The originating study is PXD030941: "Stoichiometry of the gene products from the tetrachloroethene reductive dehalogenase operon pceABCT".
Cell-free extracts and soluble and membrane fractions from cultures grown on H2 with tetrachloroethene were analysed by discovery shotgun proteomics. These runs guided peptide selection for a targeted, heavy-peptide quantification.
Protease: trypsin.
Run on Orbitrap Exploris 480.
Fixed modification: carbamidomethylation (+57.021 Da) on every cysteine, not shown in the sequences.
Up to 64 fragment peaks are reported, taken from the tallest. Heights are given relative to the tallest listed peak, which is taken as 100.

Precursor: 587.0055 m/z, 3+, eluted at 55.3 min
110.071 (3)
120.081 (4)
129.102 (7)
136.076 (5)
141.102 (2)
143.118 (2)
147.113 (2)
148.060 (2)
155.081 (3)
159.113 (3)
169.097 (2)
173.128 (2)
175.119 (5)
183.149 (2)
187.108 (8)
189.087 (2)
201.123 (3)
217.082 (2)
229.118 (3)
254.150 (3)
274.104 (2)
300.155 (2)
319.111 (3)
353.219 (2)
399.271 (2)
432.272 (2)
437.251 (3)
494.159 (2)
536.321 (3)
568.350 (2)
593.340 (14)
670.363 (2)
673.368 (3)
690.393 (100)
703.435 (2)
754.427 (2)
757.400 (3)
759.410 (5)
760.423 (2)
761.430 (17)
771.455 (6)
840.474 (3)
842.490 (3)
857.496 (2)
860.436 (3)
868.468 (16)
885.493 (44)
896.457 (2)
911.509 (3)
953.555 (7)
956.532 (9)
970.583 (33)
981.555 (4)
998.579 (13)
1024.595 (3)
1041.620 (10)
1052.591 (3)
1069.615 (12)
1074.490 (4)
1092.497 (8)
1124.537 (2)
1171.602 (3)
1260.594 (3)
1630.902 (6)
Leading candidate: KFRPIENIAPGVVYR (firm)
Precursor error: +0.3 ppm; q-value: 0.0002; Measured neutral mass: 1757.995 Da; Specificity: one end was not made by the enzyme
Peak identities: 120.081 (imm(F)), 136.076 (imm(Y)), 141.102 (internal AP-CO), 155.081 (internal PG), 169.097 (internal AP), 175.119 (y1), 254.150 (internal PGV), 353.219 (internal PGVV), 432.272 (b3), 437.251 (y3), 536.321 (y4), 593.340 (y5), 673.368 (y6-NH3), 690.393 (y6), 754.427 (b6-NH3), 761.430 (y7), 771.455 (b6), 857.496 (y8-NH3), 868.468 (b7-NH3), 885.493 (b7), 970.583 (a8), 981.555 (b8-NH3), 998.579 (b8), 1041.620 (a9), 1052.591 (b9-NH3), 1069.615 (b9), 1630.902 (y14)